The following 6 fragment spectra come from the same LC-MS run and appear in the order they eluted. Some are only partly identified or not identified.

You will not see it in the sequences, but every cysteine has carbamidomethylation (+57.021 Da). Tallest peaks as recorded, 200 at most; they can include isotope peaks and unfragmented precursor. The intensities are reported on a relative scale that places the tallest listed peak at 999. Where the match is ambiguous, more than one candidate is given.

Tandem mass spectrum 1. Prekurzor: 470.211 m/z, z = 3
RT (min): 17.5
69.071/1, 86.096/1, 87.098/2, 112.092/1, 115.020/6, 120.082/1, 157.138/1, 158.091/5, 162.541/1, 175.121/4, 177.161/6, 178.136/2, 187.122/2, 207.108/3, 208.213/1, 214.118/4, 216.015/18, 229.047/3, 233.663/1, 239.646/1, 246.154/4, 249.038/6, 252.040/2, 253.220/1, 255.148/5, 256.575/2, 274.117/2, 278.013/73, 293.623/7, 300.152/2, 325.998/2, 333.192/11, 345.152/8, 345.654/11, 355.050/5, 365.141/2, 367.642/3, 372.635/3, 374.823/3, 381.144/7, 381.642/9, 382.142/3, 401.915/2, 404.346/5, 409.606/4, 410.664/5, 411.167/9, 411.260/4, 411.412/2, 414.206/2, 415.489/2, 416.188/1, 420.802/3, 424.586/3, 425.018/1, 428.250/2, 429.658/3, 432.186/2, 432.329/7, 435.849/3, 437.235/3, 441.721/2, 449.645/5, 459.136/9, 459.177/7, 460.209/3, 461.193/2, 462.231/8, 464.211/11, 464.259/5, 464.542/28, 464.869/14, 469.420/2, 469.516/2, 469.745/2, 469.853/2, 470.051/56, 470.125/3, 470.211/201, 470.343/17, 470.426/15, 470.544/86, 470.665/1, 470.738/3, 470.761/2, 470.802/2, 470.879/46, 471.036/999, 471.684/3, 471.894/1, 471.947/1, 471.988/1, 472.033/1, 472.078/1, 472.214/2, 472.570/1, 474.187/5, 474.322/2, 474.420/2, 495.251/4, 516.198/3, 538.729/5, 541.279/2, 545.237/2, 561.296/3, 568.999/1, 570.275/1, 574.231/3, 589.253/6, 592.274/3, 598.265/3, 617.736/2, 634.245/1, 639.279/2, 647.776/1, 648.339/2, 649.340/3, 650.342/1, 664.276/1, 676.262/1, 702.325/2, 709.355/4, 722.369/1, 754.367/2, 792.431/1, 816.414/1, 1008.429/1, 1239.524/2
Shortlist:
1) NVIHGSDSVESAR, carrying a calcium ion in place of two protons (+37.947 Da) at an undetermined site, fairly confident
Peak assignments: 86.10 = Imm-L/I; 158.09 = y1-NH3; 175.12 = y1; 214.12 = b2; 246.15 = y2; 333.19 = y3; 372.64 = b7-NH3 2+; 381.14 = b7 2+; 462.23 = y4; 464.21 = prec-H2O 3+; 464.26 = b4; 464.54 = prec-NH3 3+; 470.21 = prec 3+; 470.54 = prec 3+ iso1; 538.73 = b10 2+; 561.30 = y5; 589.25 = y11-H2O 2+; 598.27 = y11 2+; 639.28 = y12-NH3 2+; 648.34 = y6

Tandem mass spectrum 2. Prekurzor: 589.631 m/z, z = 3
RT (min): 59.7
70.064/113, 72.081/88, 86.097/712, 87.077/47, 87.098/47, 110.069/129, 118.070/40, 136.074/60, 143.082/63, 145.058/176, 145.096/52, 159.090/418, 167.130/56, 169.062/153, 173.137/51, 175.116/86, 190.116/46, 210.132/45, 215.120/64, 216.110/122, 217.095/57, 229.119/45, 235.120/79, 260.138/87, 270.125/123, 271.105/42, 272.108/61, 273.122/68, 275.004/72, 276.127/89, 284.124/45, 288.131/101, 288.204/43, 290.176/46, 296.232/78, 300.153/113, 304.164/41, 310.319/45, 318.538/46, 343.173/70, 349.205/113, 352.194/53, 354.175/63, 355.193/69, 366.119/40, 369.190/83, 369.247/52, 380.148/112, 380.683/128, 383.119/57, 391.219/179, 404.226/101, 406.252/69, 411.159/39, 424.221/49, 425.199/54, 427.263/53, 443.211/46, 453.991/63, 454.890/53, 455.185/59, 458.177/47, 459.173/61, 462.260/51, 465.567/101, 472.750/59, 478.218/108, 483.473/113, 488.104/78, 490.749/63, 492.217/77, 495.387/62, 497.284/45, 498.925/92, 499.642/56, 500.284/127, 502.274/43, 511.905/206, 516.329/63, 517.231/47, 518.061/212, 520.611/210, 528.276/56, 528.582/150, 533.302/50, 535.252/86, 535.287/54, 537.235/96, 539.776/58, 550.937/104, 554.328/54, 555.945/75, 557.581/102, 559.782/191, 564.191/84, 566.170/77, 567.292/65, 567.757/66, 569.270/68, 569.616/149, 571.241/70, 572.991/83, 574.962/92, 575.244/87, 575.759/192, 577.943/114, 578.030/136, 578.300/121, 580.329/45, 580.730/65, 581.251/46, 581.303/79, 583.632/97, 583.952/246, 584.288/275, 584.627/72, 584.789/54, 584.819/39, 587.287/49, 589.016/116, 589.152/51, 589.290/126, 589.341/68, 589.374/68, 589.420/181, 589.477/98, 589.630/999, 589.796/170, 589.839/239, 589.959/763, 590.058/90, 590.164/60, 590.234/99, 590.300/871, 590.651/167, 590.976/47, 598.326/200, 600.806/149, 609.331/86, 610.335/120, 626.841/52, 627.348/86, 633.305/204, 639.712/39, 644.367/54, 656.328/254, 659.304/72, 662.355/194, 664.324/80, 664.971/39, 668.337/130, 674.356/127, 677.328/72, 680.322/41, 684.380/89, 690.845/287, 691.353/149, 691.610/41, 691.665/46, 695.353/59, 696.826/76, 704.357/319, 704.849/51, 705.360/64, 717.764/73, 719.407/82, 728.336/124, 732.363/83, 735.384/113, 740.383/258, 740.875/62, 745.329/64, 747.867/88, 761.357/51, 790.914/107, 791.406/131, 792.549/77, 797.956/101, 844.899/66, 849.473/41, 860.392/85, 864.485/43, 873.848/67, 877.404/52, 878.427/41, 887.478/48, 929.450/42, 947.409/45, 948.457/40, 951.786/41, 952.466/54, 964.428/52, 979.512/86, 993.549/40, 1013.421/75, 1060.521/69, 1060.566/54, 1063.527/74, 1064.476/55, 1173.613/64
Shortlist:
1) (fo)-MLSPHILGEGHYGTAR, doubtful
Peak assignments: 70.06 = Imm-P; 86.10 = Imm-L/I; 87.10 = Imm-L/I iso1; 110.07 = Imm-H; 136.07 = Imm-Y; 175.12 = y1; 273.12 = b2; 354.18 = b6 2+; 404.23 = y4; 498.93 = y14 3+; 567.29 = y5; 578.30 = y11-H2O 2+; 583.63 = prec-H2O 3+; 583.95 = prec-NH3 3+; 584.29 = prec-NH3 3+ iso1; 584.63 = prec-NH3 3+ iso2; 589.63 = prec 3+; 589.96 = prec 3+ iso1; 600.81 = b11 2+; 695.35 = y13-H2O 2+; 704.36 = y6; 705.36 = y6 iso1; 747.87 = y14 2+; 761.36 = y7; 1060.52 = y10; 1063.53 = b10; 1173.61 = y11

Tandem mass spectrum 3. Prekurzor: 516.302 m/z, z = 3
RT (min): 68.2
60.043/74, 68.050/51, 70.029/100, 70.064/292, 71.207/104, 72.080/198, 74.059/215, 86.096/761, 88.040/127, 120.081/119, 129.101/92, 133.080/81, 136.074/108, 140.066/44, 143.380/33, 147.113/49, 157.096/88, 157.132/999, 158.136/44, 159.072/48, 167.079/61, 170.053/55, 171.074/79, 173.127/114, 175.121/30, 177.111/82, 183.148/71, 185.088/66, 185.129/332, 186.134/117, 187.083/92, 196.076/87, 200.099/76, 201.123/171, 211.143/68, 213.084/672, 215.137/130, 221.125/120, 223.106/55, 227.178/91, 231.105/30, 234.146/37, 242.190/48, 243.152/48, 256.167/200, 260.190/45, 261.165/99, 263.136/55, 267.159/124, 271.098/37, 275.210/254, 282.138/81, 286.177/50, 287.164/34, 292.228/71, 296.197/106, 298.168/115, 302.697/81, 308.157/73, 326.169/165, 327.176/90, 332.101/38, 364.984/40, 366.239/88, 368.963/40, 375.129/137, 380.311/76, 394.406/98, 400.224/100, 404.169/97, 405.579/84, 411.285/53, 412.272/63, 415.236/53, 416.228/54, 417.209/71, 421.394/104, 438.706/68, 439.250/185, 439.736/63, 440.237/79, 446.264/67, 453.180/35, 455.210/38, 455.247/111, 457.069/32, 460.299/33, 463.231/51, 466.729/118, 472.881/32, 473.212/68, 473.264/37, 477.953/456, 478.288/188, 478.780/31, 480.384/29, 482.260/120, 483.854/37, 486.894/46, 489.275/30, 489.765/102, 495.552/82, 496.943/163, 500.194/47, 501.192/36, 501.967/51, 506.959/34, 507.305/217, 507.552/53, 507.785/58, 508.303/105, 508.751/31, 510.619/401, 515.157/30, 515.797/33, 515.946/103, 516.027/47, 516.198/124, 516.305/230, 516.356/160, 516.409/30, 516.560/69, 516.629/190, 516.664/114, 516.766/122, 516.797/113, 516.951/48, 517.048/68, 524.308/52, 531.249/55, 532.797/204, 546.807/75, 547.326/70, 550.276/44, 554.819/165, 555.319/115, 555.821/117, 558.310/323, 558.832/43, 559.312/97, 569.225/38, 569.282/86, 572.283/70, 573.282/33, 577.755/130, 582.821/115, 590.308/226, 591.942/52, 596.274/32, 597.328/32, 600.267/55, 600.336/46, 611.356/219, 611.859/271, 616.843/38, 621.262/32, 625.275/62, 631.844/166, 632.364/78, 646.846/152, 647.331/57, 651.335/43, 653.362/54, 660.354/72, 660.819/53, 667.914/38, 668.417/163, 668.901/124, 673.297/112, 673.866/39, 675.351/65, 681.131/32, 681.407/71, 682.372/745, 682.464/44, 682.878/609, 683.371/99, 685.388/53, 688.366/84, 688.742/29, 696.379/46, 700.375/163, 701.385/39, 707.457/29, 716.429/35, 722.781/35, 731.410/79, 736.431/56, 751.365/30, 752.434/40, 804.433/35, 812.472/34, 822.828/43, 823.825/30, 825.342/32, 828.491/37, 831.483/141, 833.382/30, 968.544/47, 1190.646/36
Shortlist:
1) S(fo)PLLLQMNPIHKK, tentative
2) (fo)-SPLLLQMNPIHKK, tentative
Peak assignments, assuming the first: 70.06 = Imm-P; 74.06 = y1 2+; 86.10 = Imm-L/I; 88.04 = a1; 129.10 = y1-H2O; 147.11 = y1; 185.09 = a2; 213.08 = b2; 275.21 = y2; 308.16 = b3-H2O; 326.17 = b3; 412.27 = y3; 439.25 = b4; 477.95 = y12 3+; 478.29 = y12 3+ iso1; 489.77 = y8-NH3 2+; 510.62 = prec-NH3 3+; 554.82 = y9 2+; 555.32 = y9 2+ iso1; 555.82 = y9 2+ iso2; 611.36 = y10 2+; 611.86 = y10 2+ iso1; 716.43 = y12 2+; 736.43 = y6

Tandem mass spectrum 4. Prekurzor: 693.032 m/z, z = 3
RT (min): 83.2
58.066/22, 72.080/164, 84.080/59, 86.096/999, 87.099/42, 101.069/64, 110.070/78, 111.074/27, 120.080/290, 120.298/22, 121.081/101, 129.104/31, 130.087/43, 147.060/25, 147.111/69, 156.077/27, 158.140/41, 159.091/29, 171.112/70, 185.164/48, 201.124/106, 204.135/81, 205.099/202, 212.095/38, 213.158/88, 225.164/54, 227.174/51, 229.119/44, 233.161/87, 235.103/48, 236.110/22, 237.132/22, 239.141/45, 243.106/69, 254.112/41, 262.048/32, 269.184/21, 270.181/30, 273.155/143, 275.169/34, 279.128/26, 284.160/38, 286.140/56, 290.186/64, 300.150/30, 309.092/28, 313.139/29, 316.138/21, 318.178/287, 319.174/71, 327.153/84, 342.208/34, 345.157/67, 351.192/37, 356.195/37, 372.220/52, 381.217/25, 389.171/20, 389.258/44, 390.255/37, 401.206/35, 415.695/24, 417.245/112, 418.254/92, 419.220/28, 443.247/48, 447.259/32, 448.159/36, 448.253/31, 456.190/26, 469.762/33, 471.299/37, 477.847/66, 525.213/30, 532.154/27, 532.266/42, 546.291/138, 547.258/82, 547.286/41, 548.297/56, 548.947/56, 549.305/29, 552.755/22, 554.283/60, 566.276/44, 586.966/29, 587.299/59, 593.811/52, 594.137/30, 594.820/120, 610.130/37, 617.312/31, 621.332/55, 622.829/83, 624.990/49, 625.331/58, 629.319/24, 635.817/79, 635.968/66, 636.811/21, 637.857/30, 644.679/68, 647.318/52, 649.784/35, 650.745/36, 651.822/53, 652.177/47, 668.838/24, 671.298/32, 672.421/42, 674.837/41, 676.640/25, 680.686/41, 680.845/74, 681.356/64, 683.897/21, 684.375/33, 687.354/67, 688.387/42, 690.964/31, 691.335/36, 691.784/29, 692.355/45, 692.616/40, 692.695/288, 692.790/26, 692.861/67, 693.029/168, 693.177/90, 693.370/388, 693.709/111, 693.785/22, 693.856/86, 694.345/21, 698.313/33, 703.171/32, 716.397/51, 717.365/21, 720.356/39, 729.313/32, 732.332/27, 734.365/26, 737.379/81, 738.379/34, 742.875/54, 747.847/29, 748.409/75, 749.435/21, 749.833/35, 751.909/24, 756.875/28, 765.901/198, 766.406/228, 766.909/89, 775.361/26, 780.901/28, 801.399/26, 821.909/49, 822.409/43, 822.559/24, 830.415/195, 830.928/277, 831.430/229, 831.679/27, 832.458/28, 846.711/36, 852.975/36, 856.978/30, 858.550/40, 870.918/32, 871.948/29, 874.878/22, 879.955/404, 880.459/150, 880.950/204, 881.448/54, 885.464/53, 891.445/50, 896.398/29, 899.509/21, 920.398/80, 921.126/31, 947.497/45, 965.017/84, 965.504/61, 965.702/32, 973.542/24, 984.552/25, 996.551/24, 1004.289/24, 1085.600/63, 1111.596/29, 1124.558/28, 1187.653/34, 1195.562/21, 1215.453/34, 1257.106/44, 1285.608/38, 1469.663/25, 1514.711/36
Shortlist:
1) FGIVEGLM(ox)T(fo)TVHSITATQK, leaning
2) FGIVEGLM(ox)TT(fo)VHSITATQK, doubtful
Peak assignments, assuming the first: 72.08 = Imm-V; 84.08 = Imm-K-NH3; 86.10 = Imm-L/I; 87.10 = Imm-L/I iso1; 101.07 = Imm-Q; 110.07 = Imm-H; 120.08 = Imm-F; 130.09 = y1-NH3; 147.11 = y1; 171.11 = internal GI; 185.16 = internal IV-CO; 201.12 = internal TV; 205.10 = b2; 213.16 = internal IV; 229.12 = internal VE; 237.13 = internal VH; 270.18 = internal GIV; 275.17 = y2; 286.14 = internal VEG; 290.19 = a3; 318.18 = b3; 417.25 = b4; 443.25 = y8 2+; 447.26 = y4; 546.29 = b5; 548.30 = y5; 549.31 = y5 iso1; 587.30 = y16 3+; 624.99 = y17 3+; 687.35 = prec-NH3 3+; 693.03 = prec 3+; 693.37 = prec 3+ iso1; 693.71 = prec 3+ iso2; 716.40 = b7; 748.41 = y7; 766.41 = y14 2+; 766.91 = y14 2+ iso1; 821.91 = y15-H2O 2+; 822.41 = y15-H2O 2+ iso1; 830.93 = y15 2+; 831.43 = y15 2+ iso1; 871.95 = y16-NH3 2+; 885.46 = y8; 965.50 = y18 2+; 984.55 = y9; 1085.60 = y10

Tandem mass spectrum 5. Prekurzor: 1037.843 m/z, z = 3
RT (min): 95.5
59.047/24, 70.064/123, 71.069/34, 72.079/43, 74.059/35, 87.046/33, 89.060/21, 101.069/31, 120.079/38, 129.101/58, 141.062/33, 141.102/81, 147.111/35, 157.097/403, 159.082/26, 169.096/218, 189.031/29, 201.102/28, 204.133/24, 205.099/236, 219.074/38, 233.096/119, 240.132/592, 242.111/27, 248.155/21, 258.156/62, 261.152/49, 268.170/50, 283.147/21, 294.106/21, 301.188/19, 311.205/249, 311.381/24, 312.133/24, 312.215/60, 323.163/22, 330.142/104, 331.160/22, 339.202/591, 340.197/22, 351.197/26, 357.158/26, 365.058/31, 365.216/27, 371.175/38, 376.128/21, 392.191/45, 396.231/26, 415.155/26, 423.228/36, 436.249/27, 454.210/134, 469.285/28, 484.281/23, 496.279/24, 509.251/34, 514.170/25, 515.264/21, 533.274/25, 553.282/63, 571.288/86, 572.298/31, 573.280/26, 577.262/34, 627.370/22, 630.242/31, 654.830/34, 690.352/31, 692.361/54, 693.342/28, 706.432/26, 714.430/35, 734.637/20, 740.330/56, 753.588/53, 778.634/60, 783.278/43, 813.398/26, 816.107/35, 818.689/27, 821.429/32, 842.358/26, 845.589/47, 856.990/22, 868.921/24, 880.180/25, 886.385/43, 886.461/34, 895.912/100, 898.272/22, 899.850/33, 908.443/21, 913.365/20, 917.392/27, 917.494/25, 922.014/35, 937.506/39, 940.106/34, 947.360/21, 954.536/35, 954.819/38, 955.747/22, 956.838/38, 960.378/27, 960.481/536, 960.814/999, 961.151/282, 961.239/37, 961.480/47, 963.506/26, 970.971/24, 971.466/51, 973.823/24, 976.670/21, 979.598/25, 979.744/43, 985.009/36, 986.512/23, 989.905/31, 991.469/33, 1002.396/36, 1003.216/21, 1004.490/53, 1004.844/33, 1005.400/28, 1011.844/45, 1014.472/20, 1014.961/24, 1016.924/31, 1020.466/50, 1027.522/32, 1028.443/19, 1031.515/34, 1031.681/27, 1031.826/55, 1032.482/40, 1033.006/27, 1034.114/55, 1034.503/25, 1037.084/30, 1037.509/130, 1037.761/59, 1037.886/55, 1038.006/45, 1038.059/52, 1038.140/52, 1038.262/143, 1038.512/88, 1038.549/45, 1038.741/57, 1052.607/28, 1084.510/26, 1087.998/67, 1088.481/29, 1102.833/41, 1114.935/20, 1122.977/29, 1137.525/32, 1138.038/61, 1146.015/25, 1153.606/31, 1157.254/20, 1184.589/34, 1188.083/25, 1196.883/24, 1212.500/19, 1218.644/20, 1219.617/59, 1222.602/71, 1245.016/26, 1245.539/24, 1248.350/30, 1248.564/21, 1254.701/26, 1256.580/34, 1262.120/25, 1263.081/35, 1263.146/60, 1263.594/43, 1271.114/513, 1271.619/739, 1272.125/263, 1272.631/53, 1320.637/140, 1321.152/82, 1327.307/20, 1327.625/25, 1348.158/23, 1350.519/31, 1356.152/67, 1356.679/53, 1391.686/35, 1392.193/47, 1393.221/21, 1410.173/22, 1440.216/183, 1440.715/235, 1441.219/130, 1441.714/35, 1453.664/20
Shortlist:
1) TMPAAVPAVVFLSGGQSEEEATLNLNAMNK with a sodium ion in place of a proton (+21.982 Da) (unlocalised), tentative
Peak assignments: 70.06 = Imm-P; 72.08 = Imm-V; 74.06 = y1 2+; 101.07 = Imm-Q; 120.08 = Imm-F; 129.10 = y1-H2O; 147.11 = y1; 205.10 = a2; 233.10 = b2; 240.13 = internal PAA; 261.15 = y2; 312.13 = b3-H2O; 330.14 = b3; 339.20 = internal PAAV; 392.19 = y3; 436.25 = internal PAAVP; 454.21 = b5-H2O; 553.28 = b6-H2O; 571.29 = b6; 577.26 = y5; 690.35 = y6; 917.49 = y8; 937.51 = b10; 1014.47 = y19 2+; 1031.83 = prec-H2O 3+; 1088.00 = y20 2+; 1137.53 = y21 2+; 1222.60 = y23 2+; 1262.12 = y24-H2O 2+; 1271.11 = y24 2+; 1271.62 = y24 2+ iso1; 1272.13 = y24 2+ iso2; 1272.63 = y24 2+ iso3; 1320.64 = y25 2+; 1356.15 = y26 2+; 1391.69 = y27 2+; 1392.19 = y27 2+ iso1; 1440.22 = y28 2+; 1440.72 = y28 2+ iso1; 1441.22 = y28 2+ iso2; 1441.71 = y28 2+ iso3

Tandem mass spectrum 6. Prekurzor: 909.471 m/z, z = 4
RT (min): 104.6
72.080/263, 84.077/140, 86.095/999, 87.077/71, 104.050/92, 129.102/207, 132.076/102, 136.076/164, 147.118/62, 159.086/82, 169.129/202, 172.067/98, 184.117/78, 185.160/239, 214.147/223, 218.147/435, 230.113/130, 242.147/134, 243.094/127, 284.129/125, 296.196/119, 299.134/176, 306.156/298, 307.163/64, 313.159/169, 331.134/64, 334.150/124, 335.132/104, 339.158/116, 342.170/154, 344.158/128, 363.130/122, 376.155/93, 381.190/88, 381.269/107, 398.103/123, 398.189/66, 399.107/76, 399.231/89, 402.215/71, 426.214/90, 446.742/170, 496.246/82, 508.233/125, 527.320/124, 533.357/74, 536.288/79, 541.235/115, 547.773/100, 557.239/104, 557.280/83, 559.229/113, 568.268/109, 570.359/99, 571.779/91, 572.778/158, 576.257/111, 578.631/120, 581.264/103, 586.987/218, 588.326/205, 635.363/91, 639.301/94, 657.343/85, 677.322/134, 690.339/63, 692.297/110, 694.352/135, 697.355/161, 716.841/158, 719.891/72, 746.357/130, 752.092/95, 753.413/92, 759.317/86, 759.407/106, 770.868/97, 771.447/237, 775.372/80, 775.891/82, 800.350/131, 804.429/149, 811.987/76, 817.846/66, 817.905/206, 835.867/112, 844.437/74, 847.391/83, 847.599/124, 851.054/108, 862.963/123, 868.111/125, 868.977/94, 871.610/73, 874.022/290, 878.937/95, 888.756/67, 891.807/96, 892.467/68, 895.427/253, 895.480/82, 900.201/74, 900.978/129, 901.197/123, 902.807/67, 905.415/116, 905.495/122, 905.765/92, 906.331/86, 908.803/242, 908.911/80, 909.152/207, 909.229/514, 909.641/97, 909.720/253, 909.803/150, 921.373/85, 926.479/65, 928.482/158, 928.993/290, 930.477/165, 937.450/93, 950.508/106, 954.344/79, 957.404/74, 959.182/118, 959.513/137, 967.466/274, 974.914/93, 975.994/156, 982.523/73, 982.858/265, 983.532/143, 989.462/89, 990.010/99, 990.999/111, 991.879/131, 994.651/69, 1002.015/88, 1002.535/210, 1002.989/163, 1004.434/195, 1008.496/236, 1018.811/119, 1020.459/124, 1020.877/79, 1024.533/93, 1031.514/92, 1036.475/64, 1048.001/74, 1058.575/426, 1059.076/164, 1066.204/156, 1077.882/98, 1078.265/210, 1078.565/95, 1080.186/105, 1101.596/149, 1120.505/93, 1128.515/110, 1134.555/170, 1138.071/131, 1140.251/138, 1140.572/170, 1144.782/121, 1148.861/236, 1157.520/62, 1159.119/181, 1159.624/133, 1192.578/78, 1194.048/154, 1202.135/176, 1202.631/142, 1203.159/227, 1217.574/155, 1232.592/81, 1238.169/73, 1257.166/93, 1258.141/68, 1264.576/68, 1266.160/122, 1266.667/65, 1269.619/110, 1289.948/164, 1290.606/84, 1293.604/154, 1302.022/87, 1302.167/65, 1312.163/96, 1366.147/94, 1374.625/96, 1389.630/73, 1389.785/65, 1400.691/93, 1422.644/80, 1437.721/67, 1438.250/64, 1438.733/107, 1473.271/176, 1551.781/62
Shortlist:
1) WFAGNLASGGAAGASSLLFVYSLDYARTRLANDAK picked at isotope +1, fairly confident
Explained intensity: 21%
Peak assignments: 72.08 = Imm-V; 86.10 = Imm-L/I; 129.10 = y1-H2O; 136.08 = Imm-Y; 218.15 = y2; 306.16 = a2; 307.16 = y6-H2O 2+; 334.15 = b2; 559.23 = b5-NH3; 576.26 = b5; 697.36 = y12 2+; 844.44 = y23 3+; 847.39 = b8; 868.11 = y24 3+; 878.94 = y15 2+; 891.81 = y25 3+; 928.48 = y16 2+; 982.52 = y29 3+; 982.86 = y29 3+ iso1; 1002.02 = y17 2+; 1058.58 = y18 2+; 1059.08 = y18 2+ iso1; 1202.14 = y21 2+; 1202.63 = y21 2+ iso1; 1257.17 = y23-H2O 2+; 1266.16 = y23 2+; 1266.67 = y23 2+ iso1; 1437.72 = y28 2+; 1473.27 = y29 2+

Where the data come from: Sample origin: Morus alba. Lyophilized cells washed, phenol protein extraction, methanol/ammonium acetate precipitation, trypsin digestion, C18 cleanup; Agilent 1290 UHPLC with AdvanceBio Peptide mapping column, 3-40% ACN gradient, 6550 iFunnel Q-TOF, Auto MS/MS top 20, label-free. Protease for the digest: trypsin. Instrument = 6550 iFunnel Q-TOF LC/MS; fragmentation = CID.